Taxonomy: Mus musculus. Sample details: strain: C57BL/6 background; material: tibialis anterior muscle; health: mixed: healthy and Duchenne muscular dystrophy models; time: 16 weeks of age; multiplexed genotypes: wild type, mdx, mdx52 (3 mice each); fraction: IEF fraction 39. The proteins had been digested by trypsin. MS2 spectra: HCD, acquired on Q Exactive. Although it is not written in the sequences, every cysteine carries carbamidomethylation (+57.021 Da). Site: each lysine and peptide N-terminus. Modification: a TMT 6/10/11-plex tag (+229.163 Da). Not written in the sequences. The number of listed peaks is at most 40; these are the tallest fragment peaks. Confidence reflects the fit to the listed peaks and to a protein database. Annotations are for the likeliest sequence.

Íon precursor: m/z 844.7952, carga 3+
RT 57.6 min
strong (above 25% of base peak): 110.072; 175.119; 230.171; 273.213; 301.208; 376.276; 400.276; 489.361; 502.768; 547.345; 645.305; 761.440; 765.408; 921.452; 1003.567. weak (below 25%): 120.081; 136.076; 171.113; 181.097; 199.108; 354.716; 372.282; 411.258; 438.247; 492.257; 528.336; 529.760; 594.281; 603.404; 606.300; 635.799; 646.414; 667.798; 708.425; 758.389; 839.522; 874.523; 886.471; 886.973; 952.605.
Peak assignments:
ion	m/z
y1	175.119
y4	492.257
y5	606.300
y7++	438.247
y8++	502.768
y13++	765.408
y15++	886.471
b1	301.208
b2	400.276
b3	547.345
b4	646.414
b5	761.440
b6	874.523
b7	1003.567
a1	273.213
a2	372.282
internal PT-CO	171.113
internal PT-H2O	181.097
internal PT	199.108
internal PTVI	411.258
imm(F)	120.081
imm(Y)	136.076
whole tag	230.171
y15++ 13C	886.973
Suggested sequence: AVFVDLEPTVIDEIRNGPYR
Probability: 0.99
Competing matches: nothing close
Modified residues: only the fixed ones
Calculated monoisotopic mass: 2531.3587 Da
Precursor mass error: +2.0 ppm
Bonds covered: 12 of 19
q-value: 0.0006
Protein: Tubulin alpha-4A chain (Tuba4a, P68368)
Position in protein: 65-84
Neutral mass: 2531.364 Da